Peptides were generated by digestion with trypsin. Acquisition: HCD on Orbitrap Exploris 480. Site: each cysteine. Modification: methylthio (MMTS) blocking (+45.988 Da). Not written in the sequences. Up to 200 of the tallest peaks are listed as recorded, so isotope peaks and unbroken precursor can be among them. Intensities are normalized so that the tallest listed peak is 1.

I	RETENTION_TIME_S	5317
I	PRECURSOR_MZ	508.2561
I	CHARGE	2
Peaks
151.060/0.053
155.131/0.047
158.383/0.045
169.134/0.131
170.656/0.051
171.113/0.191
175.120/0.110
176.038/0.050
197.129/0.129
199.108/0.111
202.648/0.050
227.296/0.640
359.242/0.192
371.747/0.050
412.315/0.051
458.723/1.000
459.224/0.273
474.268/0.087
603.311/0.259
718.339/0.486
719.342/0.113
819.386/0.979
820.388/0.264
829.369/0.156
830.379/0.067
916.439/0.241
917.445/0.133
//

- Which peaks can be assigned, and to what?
  175.120 -> y1, 359.242 -> y3, 474.268 -> y4, 603.311 -> y5, 718.339 -> y6, 819.386 -> y7, 916.439 -> y8, 458.723 -> y8++, 197.129 -> b2, 169.134 -> a2, 171.113 -> internal PT-CO, 199.108 -> internal PT, 459.224 -> y8++ isotope, 719.342 -> y6 isotope, 820.388 -> y7 isotope, 917.445 -> y8 isotope

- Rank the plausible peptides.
  1. VPTDEDAIR, probability 0.99